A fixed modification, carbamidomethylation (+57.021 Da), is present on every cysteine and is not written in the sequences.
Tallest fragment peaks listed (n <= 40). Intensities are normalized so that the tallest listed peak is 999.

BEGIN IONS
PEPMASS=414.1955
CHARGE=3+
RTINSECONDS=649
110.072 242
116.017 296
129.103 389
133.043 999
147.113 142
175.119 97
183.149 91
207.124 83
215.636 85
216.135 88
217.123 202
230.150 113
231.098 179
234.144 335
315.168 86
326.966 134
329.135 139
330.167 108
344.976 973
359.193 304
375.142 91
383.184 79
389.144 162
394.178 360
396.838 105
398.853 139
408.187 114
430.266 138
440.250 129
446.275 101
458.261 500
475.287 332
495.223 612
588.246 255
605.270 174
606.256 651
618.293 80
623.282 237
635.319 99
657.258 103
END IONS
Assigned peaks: 133.043 = imm(C(cam)) | 606.256 = y(5)-NH3 | 495.223 = y(4) | 458.261 = b(4) | 129.103 = y(1)-H2O | 394.178 = y(3) | 234.144 = y(2) | 359.193 = b(3) | 623.282 = y(5) | 231.098 = int(TE) | 605.270 = y(5)-H2O | 147.113 = y(1) | 430.266 = a(4) | 440.250 = b(4)-H2O | 408.187 = prec-H2O 3+ | 230.150 = b(2) | 330.167 = int(TEV) | 216.135 = y(2)-H2O | 618.293 = b(5)
Interpretation: KTEVCQTCSK (0.99)
Molecular formula: C48H85N15O19S2
Monoisotopic mass: 1239.5588 Da
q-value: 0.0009
Protein match: Pre-mRNA-splicing factor RBM22 (RBM22, Q9NW64)
Observed mass: 1239.565 Da
Order not shown by the fragments: K1-T2

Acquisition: The sample is from Homo sapiens. Cleavage enzyme: trypsin. Instrument: Q Exactive; fragmentation: HCD.